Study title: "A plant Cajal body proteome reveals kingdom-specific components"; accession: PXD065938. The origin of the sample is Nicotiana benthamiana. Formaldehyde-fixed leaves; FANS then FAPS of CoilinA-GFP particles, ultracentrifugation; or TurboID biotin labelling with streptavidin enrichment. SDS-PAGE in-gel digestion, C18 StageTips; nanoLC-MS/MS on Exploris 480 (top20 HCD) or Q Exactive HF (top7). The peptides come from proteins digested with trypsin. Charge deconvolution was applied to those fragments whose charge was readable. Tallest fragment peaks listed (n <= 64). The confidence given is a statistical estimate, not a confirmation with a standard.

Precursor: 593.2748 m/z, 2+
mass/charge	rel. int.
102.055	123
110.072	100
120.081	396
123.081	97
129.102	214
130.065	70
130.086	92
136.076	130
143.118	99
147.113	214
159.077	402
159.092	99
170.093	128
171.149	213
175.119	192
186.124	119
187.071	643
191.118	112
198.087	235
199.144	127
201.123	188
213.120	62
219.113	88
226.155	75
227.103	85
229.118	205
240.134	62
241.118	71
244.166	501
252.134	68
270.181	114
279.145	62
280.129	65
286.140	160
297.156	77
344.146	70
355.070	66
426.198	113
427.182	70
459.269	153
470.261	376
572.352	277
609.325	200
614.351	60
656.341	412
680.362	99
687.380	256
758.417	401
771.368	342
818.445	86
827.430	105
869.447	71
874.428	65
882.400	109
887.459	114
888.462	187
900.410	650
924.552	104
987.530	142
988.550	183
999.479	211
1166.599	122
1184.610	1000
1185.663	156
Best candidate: DAVEDWPEPK
Match confidence: confident
Molecular formula: C53H76N12O19 | Calculated mass: 1184.5350 Da | Precursor mass error: +0.1 ppm | Intensity explained: 39% | Observed mass: 1184.535 Da
Interpreted peaks:
- 102.055: immonium E
- 129.102: y1-H2O+
- 130.086: y1-NH3+
- 147.113: y1+
- 159.077: a2+
- 159.092: immonium W
- 187.071: b2+
- 226.155: y2-H2O+
- 244.166: y2+
- 286.140: b3+
- 344.146: internal VED
- 470.261: y4+
- 656.341: y5+
- 771.368: y6+
- 882.400: y7-H2O+
- 900.410: y7+
- 999.479: y8+